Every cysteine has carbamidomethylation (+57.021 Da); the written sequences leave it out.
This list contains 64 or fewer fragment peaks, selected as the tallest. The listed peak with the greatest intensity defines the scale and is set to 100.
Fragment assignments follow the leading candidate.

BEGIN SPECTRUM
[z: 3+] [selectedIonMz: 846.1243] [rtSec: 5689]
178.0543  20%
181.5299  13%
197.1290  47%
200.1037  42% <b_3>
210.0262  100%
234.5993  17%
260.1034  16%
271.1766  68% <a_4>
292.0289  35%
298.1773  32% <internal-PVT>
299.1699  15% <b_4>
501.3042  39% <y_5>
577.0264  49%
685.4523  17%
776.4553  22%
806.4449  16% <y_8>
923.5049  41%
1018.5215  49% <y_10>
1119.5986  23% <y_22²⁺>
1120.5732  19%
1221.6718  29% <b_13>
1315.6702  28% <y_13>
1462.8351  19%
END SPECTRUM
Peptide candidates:
#1 AAGVPVKHVSAGFPVTPDAYAPVGTK (uncertain, 60%)
#2 something unlisted (uncertain, 40%)

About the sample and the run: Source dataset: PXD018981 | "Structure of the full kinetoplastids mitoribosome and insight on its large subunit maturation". The study's record names Leishmania tarentolae and Trypanosoma cruzi cruzi. Proteins were subjected to digestion with trypsin. Which instrument? Q Exactive.